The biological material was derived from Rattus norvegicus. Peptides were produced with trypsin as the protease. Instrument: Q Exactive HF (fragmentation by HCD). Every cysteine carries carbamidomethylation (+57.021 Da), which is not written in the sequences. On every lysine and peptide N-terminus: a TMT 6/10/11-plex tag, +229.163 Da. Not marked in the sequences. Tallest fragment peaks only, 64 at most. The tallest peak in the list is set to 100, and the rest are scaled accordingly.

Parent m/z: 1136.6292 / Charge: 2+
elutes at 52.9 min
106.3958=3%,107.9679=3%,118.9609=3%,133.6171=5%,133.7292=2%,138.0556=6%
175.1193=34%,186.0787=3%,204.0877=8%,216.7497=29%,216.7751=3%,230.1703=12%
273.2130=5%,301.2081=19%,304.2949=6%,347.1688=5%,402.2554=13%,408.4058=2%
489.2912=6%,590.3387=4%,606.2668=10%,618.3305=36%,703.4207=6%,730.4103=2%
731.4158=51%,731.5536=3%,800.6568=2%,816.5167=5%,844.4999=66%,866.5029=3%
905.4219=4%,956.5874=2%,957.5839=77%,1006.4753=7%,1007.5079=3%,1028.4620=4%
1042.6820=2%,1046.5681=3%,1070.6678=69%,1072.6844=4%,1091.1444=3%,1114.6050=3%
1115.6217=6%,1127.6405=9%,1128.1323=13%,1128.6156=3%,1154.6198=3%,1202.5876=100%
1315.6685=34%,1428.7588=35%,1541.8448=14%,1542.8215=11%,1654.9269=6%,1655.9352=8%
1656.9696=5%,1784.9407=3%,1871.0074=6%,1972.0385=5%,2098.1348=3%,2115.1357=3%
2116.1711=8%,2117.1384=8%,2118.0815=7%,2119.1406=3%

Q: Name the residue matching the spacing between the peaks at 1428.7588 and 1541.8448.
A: Gap 113.0860: leucine or isoleucine (L/I), residue mass 113.0841.

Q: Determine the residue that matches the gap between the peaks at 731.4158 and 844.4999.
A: The distance between the peaks is 113.0841, which fits the residue mass of leucine or isoleucine (L/I), 113.0841.

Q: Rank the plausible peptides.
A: ATSELILLPVTGLECVGDR (confident)

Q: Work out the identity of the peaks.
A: 1202.5876 y11; 957.5839 b7; 1070.6678 b8; 844.4999 b6; 731.4158 b5; 618.3305 b4; 1428.7588 y13; 1315.6685 y12; 175.1193 y1; 301.2081 b1; 1541.8448 y14; 402.2554 b2; 230.1703 whole tag; 606.2668 y5; 1655.9352 y15 isotope; 1006.4753 y9; 489.2912 b3; 1871.0074 y17; 1654.9269 y15; 703.4207 a5; 273.2130 a1; 1972.0385 y18; 347.1688 y3; 590.3387 a4; 905.4219 y8; 2098.1348 b18